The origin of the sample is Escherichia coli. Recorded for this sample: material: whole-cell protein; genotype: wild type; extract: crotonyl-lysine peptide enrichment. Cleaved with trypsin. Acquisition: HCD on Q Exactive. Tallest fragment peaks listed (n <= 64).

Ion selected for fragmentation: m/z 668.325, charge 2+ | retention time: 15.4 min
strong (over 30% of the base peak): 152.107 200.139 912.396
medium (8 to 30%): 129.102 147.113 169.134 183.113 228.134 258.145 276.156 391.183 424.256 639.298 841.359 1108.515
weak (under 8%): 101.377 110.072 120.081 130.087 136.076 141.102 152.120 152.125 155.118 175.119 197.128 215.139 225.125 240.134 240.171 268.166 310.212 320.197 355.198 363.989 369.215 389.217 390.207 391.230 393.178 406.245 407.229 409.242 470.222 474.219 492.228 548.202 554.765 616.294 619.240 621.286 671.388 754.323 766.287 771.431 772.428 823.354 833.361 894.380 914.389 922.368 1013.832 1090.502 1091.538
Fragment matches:
147.113: y1 +K
276.156: y2 +E
391.183: y3 +D
492.228: y4 +T
639.298: y5 +F
754.323: y6 +D
841.359: y7 +S
912.396: y8 +A
1108.515: y9 +K[+68.0262]
554.765: y9^2+
228.134: b2 +NL
424.256: b3 +K[+68.0262]
129.102: y1-18
130.087: y1-17
258.145: y2-18
474.219: y4-18
621.286: y5-18
823.354: y7-18
894.380: y8-18
1090.502: y9-18
406.245: b3-18
407.229: b3-17
200.139: a2
240.171: int K[+68.0262]A-28
268.166: int K[+68.0262]A
310.212: int LK[+68.0262]
355.198: int K[+68.0262]AS
470.222: int K[+68.0262]ASD
120.081: imm. F
Proposed peptides: {"NLK[+68.0262]ASDFTDEK": "99%"}
Modifications: crotonylation on K3 | Chemical formula: C58H90N14O22 | Calculated mass: 1334.6354 Da | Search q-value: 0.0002 | From protein: Protein YhgF (yhgF, P46837) | Position in protein: 599-609 | Observed mass: 1334.635 Da | Residues whose order the peaks leave open: N1-L2